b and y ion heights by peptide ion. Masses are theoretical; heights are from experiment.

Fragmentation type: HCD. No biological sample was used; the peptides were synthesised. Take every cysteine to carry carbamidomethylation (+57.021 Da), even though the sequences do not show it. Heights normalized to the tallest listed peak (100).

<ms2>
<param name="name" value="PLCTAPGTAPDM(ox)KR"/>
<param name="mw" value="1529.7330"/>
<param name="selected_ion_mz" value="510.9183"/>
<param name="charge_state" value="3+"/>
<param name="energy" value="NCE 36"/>
<mz_array>175.119 211.144 225.628 283.142 303.214 331.668 367.187 371.175 446.221 450.249 472.222 494.748 530.266 543.260 565.276 660.805 662.329 697.334 733.366 798.381 834.414 891.435 988.488 1059.525 1160.573</mz_array>
<intensity_array>20 18 2 5 5 59 8 26 4 21 15 23 4 43 17 1 100 11 17 5 7 14 27 3 2</intensity_array>
<ion>"y1" "b2" "y3^2" "y4^2" "y2" "y5^2" "y6^2" "b3" "y8^2" "y3" "b4" "y9^2" "y10^2" "b5" "y4" "y12^2" "y5" "b7" "y6" "b8" "y7" "y8" "y9" "y10" "y11"</ion>
</ms2>

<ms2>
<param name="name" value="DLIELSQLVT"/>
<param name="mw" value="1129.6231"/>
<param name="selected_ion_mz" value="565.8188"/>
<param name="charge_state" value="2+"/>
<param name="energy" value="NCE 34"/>
<mz_array>120.066 219.134 229.118 342.202 460.277 471.245 547.309 584.329 671.361 799.420 912.504 1011.572</mz_array>
<intensity_array>100 30 90 38 2 52 3 29 21 25 25 2</intensity_array>
<ion>"y1" "y2" "b2" "b3" "y4" "b4" "y5" "b5" "b6" "b7" "b8" "b9"</ion>
</ms2>

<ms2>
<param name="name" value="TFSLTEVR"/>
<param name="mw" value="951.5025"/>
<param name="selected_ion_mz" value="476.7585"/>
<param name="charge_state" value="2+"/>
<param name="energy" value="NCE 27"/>
<mz_array>175.119 249.123 274.187 336.155 403.230 426.235 504.278 617.362 704.394 851.462</mz_array>
<intensity_array>2 23 7 5 5 2 19 12 100 3</intensity_array>
<ion>"y1" "b2" "y2" "b3" "y3" "y7^2" "y4" "y5" "y6" "y7"</ion>
</ms2>

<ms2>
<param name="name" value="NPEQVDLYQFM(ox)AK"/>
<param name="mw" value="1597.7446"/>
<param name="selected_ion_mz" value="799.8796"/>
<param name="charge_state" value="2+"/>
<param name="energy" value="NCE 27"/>
<mz_array>147.113 212.103 218.150 341.146 365.185 458.733 469.204 512.254 568.273 629.810 640.312 683.299 694.332 742.858 796.384 803.376 916.460 959.447 1031.487 1087.505 1130.555 1234.574 1258.614 1381.609 1387.656</mz_array>
<intensity_array>7 59 17 49 22 1 55 37 33 3 39 15 3 73 12 62 30 6 100 5 66 2 45 1 16</intensity_array>
<ion>"y1" "b2" "y2" "b3" "y3" "y7^2" "b4" "y4" "b5" "y10^2" "y5" "b6" "y11^2" "y12^2" "b7" "y6" "y7" "b8" "y8" "b9" "y9" "b10" "y10" "b11" "y11"</ion>
</ms2>

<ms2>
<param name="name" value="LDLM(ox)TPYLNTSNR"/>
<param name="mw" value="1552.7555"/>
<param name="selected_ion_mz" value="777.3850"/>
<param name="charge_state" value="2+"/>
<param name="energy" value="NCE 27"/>
<mz_array>175.119 229.118 289.162 342.202 376.194 477.242 482.746 489.238 533.270 590.285 591.284 606.788 663.330 704.369 850.401 867.432 963.486 964.485 1065.532 1212.568 1325.652</mz_array>
<intensity_array>2 6 2 14 4 5 5 16 4 11 19 3 7 9 2 6 1 100 34 8 1</intensity_array>
<ion>"y1" "b2" "y2" "b3" "y3" "y4" "y8^2" "b4" "y9^2" "b5" "y5" "y10^2" "y11^2" "y6" "b7" "y7" "b8" "y8" "y9" "y10" "y11"</ion>
</ms2>

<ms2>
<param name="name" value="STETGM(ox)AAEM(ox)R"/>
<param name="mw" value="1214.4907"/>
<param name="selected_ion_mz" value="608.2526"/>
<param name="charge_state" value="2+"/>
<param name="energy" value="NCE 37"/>
<mz_array>175.119 189.087 318.130 322.154 370.657 419.177 449.691 451.197 476.199 522.234 593.271 740.307 797.328 898.376 1027.418</mz_array>
<intensity_array>32 79 14 47 9 9 5 49 5 79 100 23 58 46 12</intensity_array>
<ion>"y1" "b2" "b3" "y2" "y6^2" "b4" "y8^2" "y3" "b5" "y4" "y5" "y6" "y7" "y8" "y9"</ion>
</ms2>

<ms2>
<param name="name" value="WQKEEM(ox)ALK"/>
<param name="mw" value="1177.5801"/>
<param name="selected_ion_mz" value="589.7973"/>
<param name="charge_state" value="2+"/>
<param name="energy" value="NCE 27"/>
<mz_array>147.113 260.197 315.145 331.234 432.728 443.240 460.203 478.269 496.758 516.745 572.283 607.312 701.325 736.355 848.361 864.450 919.398 992.508 1032.482</mz_array>
<intensity_array>17 7 48 6 11 2 8 6 14 2 32 10 3 42 1 100 6 11 9</intensity_array>
<ion>"y1" "y2" "b2" "y3" "y7^2" "b3" "b7^2" "y4" "y8^2" "b8^2" "b4" "y5" "b5" "y6" "b6" "y7" "b7" "y8" "b8"</ion>
</ms2>

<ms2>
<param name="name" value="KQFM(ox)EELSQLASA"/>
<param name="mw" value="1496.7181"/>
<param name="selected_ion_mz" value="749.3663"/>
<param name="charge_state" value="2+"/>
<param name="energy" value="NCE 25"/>
<mz_array>177.087 248.124 257.161 361.208 404.229 405.179 461.721 489.267 505.237 551.265 569.266 576.299 625.808 661.326 680.307 689.383 704.842 809.350 922.434 1009.466 1137.525 1250.609 1321.646</mz_array>
<intensity_array>47 23 3 12 3 5 17 6 17 11 66 6 100 52 8 1 27 16 37 20 66 28 16</intensity_array>
<ion>"y2" "y3" "b2" "y4" "b3" "b6^2" "b7^2" "y5" "b8^2" "b4" "b9^2" "y6" "b10^2" "b11^2" "b5" "y7" "b12^2" "b6" "b7" "b8" "b9" "b10" "b11"</ion>
</ms2>

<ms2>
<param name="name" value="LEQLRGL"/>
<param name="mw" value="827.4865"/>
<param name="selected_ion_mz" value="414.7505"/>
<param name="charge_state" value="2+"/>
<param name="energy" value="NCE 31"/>
<mz_array>132.102 189.123 243.134 293.687 345.224 371.193 458.309 586.367 640.378 697.399 715.410</mz_array>
<intensity_array>4 2 14 2 11 2 21 100 2 14 68</intensity_array>
<ion>"y1" "y2" "b2" "y5^2" "y3" "b3" "y4" "y5" "b5" "b6" "y6"</ion>
</ms2>

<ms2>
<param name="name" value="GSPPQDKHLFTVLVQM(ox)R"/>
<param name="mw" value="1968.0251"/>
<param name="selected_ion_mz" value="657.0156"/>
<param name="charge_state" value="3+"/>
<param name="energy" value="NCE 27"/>
<mz_array>145.061 175.119 322.154 424.206 450.213 480.749 549.281 554.283 604.807 630.350 654.341 662.365 694.398 710.883 751.911 760.417 761.434 815.940 824.446 847.406 862.482 864.467 912.993 960.490 1009.550 1122.634 1259.693</mz_array>
<intensity_array>10 10 3 13 23 42 61 29 23 13 29 81 13 19 6 10 32 6 3 3 61 100 45 6 42 6 3</intensity_array>
<ion>"b2" "y1" "y2" "b8^2" "y3" "b9^2" "y4" "b10^2" "b11^2" "y10^2" "b12^2" "y5" "y11^2" "b13^2" "y12^2" "b14^2" "y6" "y13^2" "b15^2" "b8" "y7" "y14^2" "y15^2" "b9" "y8" "y9" "y10"</ion>
</ms2>

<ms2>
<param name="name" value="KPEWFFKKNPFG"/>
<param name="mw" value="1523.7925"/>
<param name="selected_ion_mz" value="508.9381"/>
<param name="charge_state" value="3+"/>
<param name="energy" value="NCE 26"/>
<mz_array>223.108 226.155 320.160 345.700 355.198 419.235 541.277 562.298 585.808 603.327 650.330 651.853 688.345 690.393 698.856 835.414 837.462 984.530 1170.609</mz_array>
<intensity_array>2 2 6 1 1 2 4 5 9 5 6 2 8 6 100 2 4 2 1</intensity_array>
<ion>"y2" "b2" "y3" "y6^2" "b3" "y7^2" "b4" "y5" "y9^2" "b9^2" "y10^2" "b10^2" "b5" "y6" "y11^2" "b6" "y7" "y8" "y9"</ion>
</ms2>

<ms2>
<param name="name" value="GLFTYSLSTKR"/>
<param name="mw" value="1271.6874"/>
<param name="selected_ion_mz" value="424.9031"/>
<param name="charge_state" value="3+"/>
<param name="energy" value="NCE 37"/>
<mz_array>171.113 175.119 246.150 302.692 303.214 318.181 346.208 404.262 419.229 427.740 478.264 491.294 604.378 691.410 854.473 955.521</mz_array>
<intensity_array>13 39 3 4 6 2 7 12 2 6 2 53 34 100 40 10</intensity_array>
<ion>"b2" "y1" "y4^2" "y5^2" "y2" "b3" "y6^2" "y3" "b4" "y7^2" "y8^2" "y4" "y5" "y6" "y7" "y8"</ion>
</ms2>

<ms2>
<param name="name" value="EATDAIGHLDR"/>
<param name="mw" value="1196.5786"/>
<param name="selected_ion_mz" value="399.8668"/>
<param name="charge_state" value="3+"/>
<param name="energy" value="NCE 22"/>
<mz_array>175.119 201.087 270.648 290.146 299.159 355.701 391.219 403.230 448.733 499.257 534.775 540.289 597.310 710.394 781.432 896.458</mz_array>
<intensity_array>6 5 10 2 55 52 91 11 100 75 7 7 31 4 2 1</intensity_array>
<ion>"y1" "b2" "y4^2" "y2" "y5^2" "y6^2" "y7^2" "y3" "y8^2" "y9^2" "y10^2" "y4" "y5" "y6" "y7" "y8"</ion>
</ms2>